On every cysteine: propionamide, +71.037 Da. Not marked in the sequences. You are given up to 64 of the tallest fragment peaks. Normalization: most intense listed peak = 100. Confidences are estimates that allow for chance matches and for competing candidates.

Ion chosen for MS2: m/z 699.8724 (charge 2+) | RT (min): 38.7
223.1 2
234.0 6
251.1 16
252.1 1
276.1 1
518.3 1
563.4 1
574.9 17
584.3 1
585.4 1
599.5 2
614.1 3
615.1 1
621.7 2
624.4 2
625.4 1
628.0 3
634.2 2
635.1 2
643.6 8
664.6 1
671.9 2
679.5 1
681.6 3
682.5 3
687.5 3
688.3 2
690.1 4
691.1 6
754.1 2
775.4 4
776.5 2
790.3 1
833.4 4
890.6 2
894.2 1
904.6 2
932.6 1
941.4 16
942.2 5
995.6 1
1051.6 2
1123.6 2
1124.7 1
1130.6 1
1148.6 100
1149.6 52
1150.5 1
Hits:
* IHPFEGTVIETR (prob. 99%)
Modifications: none
Explained intensity: 73%
Annotation:
  251.1 b2
  574.9 y10 2+
  624.4 b5
  625.4 b5 iso1
  643.6 y11 2+
  681.6 b6
  691.1 parent-H2O 2+
  775.4 y7
  776.5 y7 iso1
  904.6 y8
  1051.6 y9
  1123.6 b10
  1124.7 b10 iso1
  1148.6 y10
  1149.6 y10 iso1

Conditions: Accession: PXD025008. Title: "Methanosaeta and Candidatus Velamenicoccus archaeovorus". Sample conditions: run type: fraction series; organism: Methanosaeta and Candidatus Velamenicoccus archaeovorus (enrichment culture); material: cells; medium: methanogenic medium with limonene as carbon source; fraction: gel slice 10. Proteins were proteolysed with trypsin. Fragment spectra were generated by CID and measured on LTQ Orbitrap Velos. Low-resolution MS/MS; allow 0.5 m/z on fragment masses.